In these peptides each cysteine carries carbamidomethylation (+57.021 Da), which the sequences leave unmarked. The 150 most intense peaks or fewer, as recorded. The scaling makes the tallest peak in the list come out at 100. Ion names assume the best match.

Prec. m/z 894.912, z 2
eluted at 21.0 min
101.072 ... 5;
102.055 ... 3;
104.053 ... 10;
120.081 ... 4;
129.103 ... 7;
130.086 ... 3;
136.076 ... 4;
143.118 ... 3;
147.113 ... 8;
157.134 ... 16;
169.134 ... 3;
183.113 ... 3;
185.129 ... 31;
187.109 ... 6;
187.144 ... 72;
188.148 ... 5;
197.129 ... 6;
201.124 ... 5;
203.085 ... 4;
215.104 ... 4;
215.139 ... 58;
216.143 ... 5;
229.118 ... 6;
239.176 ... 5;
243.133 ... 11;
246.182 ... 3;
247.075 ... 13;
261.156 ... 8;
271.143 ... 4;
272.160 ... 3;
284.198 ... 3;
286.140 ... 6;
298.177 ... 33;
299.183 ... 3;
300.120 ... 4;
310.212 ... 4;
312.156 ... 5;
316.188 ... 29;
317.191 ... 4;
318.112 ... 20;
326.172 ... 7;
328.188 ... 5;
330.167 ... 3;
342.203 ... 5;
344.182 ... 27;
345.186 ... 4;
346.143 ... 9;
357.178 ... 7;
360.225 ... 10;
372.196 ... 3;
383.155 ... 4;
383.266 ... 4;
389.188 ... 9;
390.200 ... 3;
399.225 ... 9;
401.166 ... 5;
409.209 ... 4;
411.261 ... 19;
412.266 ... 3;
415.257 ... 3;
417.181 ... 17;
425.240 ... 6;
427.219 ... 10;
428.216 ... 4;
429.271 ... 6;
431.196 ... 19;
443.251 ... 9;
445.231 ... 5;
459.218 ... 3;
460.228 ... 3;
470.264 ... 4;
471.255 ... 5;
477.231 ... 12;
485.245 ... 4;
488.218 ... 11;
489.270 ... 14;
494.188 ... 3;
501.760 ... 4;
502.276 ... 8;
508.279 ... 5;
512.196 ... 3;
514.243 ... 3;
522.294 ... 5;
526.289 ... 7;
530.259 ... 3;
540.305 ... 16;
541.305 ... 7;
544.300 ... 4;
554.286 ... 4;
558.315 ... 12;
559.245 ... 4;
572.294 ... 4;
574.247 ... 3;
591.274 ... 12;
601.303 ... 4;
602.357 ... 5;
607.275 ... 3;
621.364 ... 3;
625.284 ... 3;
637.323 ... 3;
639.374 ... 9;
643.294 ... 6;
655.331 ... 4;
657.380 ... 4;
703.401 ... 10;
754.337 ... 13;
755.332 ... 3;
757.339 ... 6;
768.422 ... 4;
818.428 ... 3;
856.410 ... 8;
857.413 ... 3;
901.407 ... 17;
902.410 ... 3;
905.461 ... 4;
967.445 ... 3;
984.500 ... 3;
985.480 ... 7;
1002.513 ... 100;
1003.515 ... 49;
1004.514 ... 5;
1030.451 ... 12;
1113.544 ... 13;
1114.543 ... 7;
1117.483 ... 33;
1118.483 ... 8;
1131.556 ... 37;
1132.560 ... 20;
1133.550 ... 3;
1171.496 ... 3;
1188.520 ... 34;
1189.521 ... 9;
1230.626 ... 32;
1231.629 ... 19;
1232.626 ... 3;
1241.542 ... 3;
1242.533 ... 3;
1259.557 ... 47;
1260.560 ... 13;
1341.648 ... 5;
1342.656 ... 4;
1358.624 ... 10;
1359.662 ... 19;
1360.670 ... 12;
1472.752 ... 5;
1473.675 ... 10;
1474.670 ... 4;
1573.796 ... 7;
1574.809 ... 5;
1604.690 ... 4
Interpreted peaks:
* 147.113 = y1 +K
* 261.156 = y2 +N
* 390.200 = y3 +E
* 477.231 = y4 +S
* 591.274 = y5 +N
* 754.337 = y6 +Y
* 901.407 = y7 +F
* 1030.451 = y8 +E
* 1117.483 = y9 +S
* 559.245 = y9^2
* 1188.520 = y10 +A
* 1259.557 = y11 +A
* 1358.624 = y12 +V
* 1604.690 = y14 +MD
* 185.129 = b2 +IA
* 431.196 = b4 +MD
* 601.303 = b6 +VA
* 129.103 = y1-18
* 130.086 = y1-17
* 459.218 = y4-18
* 574.247 = y5-17
* 1171.496 = y10-17
* 1241.542 = y11-18
* 1242.533 = y11-17
* 157.134 = a2
* 286.140 = int. DVA
* 318.112 = int. AMD
* 346.143 = int. MDV
* 357.178 = int. DVAA
* 417.181 = int. AMDV
* 494.188 = int. YNSE
* 102.055 = imm(E)
* 104.053 = imm(M)
* 120.081 = imm(F)
* 136.076 = imm(Y)
* 902.410 = y7 M+1
* 1118.483 = y9 M+1
* 1189.521 = y10 M+1
* 1260.560 = y11 M+1
Sequence: IAMDVAASEFYNSENK, probability 0.99
Modifications: none
Calculated monoisotopic mass: 1787.8036 Da
Backbone bonds with an ion: 13 of 15
Source protein: Enolase (ENO, Q8IJN7)
Residues: 250-265
Protein's organism: Plasmodium falciparum
Measured neutral mass: 1787.809 Da
Likely also present: TITLEVEPSDTIENVK [z=2] - b2 215.139, y2 246.182, b3 316.188, y3 360.225, b4 429.271, y4 489.270, b5 558.315, y5 602.357, b6 657.380, y6 703.401, y7 818.428, y8 905.461, y9 1002.513, y10 1131.556, y11 1230.626, y12 1359.662, y13 1472.752, y14 1573.796

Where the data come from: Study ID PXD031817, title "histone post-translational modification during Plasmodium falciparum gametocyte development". Sample source (organism): Plasmodium falciparum 3D7. Sample conditions: strain: 3D7; material: gametocytes; extract: acid-extracted histones, in-gel digest. Digestion enzyme: trypsin. Measured on Q Exactive Plus.